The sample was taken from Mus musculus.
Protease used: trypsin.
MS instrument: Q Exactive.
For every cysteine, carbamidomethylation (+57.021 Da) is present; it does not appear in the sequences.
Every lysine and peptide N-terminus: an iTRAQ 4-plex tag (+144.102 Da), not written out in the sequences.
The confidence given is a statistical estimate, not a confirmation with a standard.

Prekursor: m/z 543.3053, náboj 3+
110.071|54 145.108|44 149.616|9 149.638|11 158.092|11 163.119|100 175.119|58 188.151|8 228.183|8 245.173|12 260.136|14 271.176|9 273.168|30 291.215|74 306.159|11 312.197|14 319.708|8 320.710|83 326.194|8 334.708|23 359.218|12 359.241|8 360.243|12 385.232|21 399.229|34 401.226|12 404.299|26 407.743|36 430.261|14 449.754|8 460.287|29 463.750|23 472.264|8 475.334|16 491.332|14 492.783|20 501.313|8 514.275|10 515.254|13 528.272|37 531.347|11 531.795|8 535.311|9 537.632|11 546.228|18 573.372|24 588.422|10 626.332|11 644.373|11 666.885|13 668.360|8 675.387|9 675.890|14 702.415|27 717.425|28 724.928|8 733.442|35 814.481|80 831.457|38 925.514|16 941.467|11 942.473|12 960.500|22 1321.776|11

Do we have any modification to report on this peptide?
None.

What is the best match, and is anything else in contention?
1. KNHEEEITALR: 0.99

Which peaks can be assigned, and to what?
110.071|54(Imm-H) 145.108|44(intact tag) 149.616|9(unknown) 149.638|11(unknown) 158.092|11(y1-NH3) 163.119|100(unknown) 175.119|58(y1) 188.151|8(unknown) 228.183|8(unknown) 245.173|12(unknown) 260.136|14(unknown) 271.176|9(y2-NH3) 273.168|30(unknown) 291.215|74(unknown) 306.159|11(unknown) 312.197|14(unknown) 319.708|8(unknown) 320.710|83(unknown) 326.194|8(b3-NH3++) 334.708|23(b3++) 359.218|12(unknown) 359.241|8(y3) 360.243|12(unknown) 385.232|21(unknown) 399.229|34(b4++) 401.226|12(unknown) 404.299|26(unknown) 407.743|36(unknown) 430.261|14(unknown) 449.754|8(unknown) 460.287|29(y4) 463.750|23(b5++) 472.264|8(unknown) 475.334|16(unknown) 491.332|14(unknown) 492.783|20(unknown) 501.313|8(unknown) 514.275|10(unknown) 515.254|13(unknown) 528.272|37(b6++) 531.347|11(b2) 531.795|8(unknown) 535.311|9(unknown) 537.632|11(p-NH3+++) 546.228|18(unknown) 573.372|24(y5) 588.422|10(unknown) 626.332|11(b8-H2O++) 644.373|11(unknown) 666.885|13(unknown) 668.360|8(unknown) 675.387|9(unknown) 675.890|14(unknown) 702.415|27(y6) 717.425|28(unknown) 724.928|8(unknown) 733.442|35(unknown) 814.481|80(unknown) 831.457|38(y7) 925.514|16(unknown) 941.467|11(unknown) 942.473|12(unknown) 960.500|22(y8) 1321.776|11(unknown)

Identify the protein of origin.
Keratin, type I cytoskeletal 19 (Krt19, P19001), residues 219 to 229.

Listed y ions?
y1, y3, y4, y5, y6, y7 and y8.